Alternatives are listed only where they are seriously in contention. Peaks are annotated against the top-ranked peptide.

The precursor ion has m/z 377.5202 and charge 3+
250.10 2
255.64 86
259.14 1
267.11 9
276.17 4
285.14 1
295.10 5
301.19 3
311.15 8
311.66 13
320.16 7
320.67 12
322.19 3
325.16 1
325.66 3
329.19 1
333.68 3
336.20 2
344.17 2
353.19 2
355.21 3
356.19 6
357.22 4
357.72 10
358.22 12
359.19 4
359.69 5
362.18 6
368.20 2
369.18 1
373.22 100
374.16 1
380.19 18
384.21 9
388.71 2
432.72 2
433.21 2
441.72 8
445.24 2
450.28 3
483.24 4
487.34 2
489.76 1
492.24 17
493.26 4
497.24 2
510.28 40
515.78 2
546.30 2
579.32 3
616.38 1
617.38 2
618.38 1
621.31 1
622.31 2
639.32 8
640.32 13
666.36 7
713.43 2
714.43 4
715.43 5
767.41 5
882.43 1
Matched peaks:
| m/z | ion |
|---|---|
| 492.24 | y(8)(2+) |
| 384.21 | y(6)(2+) |
| 441.72 | y(7)(2+) |
| 666.36 | y(5) |
| 767.41 | y(6) |
| 483.24 | y(8)-H2O(2+) |
| 450.28 | y(3) |
| 322.19 | y(2) |
| 579.32 | y(4) |
| 333.68 | y(5)(2+) |
| 432.72 | y(7)-H2O(2+) |
| 882.43 | y(7) |
Candidate: FTDTSEKFR
Match probability: 90%
Monoisotopic mass: 1129.5404 Da
Precursor error: -1.4 ppm
Matched intensity: 13%
Bond coverage: 7 of 8
From protein: ATP-dependent zinc metalloprotease FtsH (ftsH, Q1D491)
Residues: 63-71
Neutral mass: 1129.539 Da

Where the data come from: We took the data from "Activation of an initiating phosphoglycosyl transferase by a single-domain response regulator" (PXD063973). Material from Myxococcus xanthus DK 1622 was analysed. The sample: strain: DK1622 background; material: cells. Digestion of the proteins employed trypsin. Peptides were fragmented with HCD and the spectra were recorded on Orbitrap Exploris 480.